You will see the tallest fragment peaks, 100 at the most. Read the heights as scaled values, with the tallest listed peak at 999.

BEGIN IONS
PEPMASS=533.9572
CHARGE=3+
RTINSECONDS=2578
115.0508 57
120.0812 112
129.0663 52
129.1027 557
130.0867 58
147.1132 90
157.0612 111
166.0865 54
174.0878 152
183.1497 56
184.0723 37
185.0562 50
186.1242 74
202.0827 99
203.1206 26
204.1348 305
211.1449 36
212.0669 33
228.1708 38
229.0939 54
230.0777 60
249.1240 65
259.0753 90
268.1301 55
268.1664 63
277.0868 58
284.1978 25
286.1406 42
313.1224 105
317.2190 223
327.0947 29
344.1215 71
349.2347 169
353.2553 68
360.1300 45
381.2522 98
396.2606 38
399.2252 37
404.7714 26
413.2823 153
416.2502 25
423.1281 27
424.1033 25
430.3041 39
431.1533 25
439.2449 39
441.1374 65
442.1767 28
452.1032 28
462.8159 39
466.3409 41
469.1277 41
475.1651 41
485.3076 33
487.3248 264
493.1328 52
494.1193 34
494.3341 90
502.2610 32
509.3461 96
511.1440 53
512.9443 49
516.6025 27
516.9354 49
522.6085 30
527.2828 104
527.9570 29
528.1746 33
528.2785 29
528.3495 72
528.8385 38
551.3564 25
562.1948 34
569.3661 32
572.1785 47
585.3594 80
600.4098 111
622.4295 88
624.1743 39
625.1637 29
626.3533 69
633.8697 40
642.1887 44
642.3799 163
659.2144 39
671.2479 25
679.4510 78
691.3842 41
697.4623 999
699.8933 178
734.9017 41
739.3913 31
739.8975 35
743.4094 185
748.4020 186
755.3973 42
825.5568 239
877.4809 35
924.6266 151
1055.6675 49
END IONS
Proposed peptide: NSDNNMVKPLGLLGK, 99%
Elemental formula: C68H118N20O22S | Calculated monoisotopic mass: 1598.8450 Da | Bonds covered: 14 of 14 | Source protein: Retinoic acid early transcript 1E (RAET1E, Q8TD07) | Residues: 65-79 | Protein's organism: Homo sapiens | Order not shown by the fragments: none
Ions assigned: {"y1-18": 129.1027, "y1-17": 130.0867, "y1": 147.1132, "a2": 174.0878, "int(PL-28)": 183.1497, "b2-18": 184.0723, "b2-17": 185.0562, "y2-18": 186.1242, "b2": 202.0827, "y2": 204.1348, "int(PL)": 211.1449, "int(VK)": 228.1708, "int(NN)": 229.0939, "int(DN)": 230.0777, "int(PLG)": 268.1664, "int(LGL)": 284.1978, "y3": 317.2190, "int(DNN)": 344.1215, "y7(2+)": 349.2347, "int(PLGL)": 381.2522, "int(KPLG)": 396.2606, "y8-17(2+)": 404.7714, "y8(2+)": 413.2823, "y4": 430.3041, "b4": 431.1533, "y9(2+)": 462.8159, "int(DNNM)": 475.1651, "y5": 487.3248, "int(PLGLL)": 494.3341, "parent-18(3+)": 527.9570, "b5-17": 528.1746, "parent-17(3+)": 528.2785, "int(PLGLLG)": 551.3564, "y11(2+)": 585.3594, "y6": 600.4098, "y12-17(2+)": 633.8697, "y12(2+)": 642.3799, "b6-17": 659.2144, "y13-17(2+)": 691.3842, "y7": 697.4623, "y13(2+)": 699.8933, "y14-17(2+)": 734.9017, "y14(2+)": 743.4094, "y8": 825.5568, "y9": 924.6266, "y10": 1055.6675}

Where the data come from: organism=Homo sapiens. Ions fragmented via HCD.